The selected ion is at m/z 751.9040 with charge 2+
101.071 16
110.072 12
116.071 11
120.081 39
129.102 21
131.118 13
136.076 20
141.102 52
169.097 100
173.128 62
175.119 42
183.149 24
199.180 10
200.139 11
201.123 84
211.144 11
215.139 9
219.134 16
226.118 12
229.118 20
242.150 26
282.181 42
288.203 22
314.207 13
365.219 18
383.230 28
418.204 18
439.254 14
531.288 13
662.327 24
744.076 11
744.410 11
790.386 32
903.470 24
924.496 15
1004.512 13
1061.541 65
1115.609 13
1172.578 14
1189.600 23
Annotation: 175.119 y1+ | 418.204 y3+ | 531.288 y4+ | 662.327 y5+ | 790.386 y6+ | 903.470 y7+ | 1004.512 y8+ | 1061.541 y9+ | 1189.600 y10+ | 201.123 b2+ | 314.207 b3+ | 1172.578 y10-NH3+ | 173.128 a2+ | 215.139 int. TI | 242.150 int. LQ | 101.071 Q immonium
Candidate: SLLQGTIQMIQDR
Est. probability: 99%
Mods: none
Molecular formula: C63H111N19O21S
Mass error: +0.8 ppm
Backbone bonds with an ion: 10 of 12
Organism: Mus musculus
Measured neutral mass: 1501.793 Da
Order taken from the database: S1-L2, Q11-D12

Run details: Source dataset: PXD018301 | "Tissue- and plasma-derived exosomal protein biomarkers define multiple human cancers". Organisms in this study: Homo sapiens and Mus musculus. Recorded for this sample: strain: Pan02 (pancreatic cancer cell line); material: exosomes from cell culture supernatant; extract: sequential ultracentrifugation, tryptic digest. The protease used was trypsin. Frag. method: HCD.